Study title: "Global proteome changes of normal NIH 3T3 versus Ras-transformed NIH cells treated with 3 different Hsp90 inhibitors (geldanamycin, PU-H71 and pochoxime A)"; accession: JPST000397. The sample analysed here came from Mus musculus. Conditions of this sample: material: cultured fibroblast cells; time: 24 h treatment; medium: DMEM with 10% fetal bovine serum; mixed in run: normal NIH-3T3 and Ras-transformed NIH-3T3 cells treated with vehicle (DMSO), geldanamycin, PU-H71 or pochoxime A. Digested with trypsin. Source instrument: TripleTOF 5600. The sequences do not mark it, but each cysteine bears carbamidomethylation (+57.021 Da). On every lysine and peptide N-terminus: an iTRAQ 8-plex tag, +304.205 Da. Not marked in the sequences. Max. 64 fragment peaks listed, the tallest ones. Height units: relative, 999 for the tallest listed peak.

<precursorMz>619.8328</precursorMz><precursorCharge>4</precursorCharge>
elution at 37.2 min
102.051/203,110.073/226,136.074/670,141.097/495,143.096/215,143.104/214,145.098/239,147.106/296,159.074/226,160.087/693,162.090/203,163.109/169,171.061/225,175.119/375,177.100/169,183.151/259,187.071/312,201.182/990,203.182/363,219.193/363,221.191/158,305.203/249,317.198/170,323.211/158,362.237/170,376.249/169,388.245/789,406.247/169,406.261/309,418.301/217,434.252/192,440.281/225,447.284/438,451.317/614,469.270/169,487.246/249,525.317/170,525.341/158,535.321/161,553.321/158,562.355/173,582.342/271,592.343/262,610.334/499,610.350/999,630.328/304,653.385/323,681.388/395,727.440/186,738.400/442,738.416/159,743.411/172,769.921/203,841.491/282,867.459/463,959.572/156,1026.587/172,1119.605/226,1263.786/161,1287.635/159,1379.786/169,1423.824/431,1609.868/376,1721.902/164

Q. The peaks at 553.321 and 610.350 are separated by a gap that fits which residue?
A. That is a gap of 57.029, so it matches glycine (G) (residue mass 57.021).

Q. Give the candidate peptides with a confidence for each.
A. TFGAGEADCGLRPLFEK, 0.99

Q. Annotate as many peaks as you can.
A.
451.317,y1
727.440,y3
1263.786,y8
1423.824,y9
769.921,y10 2+
1609.868,y11
406.261,b1
553.321,b2
610.350,b3
681.388,b4
738.416,b5
867.459,b6
562.355,y2-H2O
1721.902,y12-NH3
535.321,b2-H2O
592.343,b3-H2O
525.341,a2
487.246,internal-CGLR

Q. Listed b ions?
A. b1, b2, b3, b4, b5 and b6.

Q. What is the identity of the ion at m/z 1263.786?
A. The ion y8 gives the peak at m/z 1263.786; it corresponds to the last 8 residues (GLRPLFEK), charge 1+.

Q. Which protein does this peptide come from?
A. Prothrombin (F2, P00735, Bos taurus), residues 331 to 347.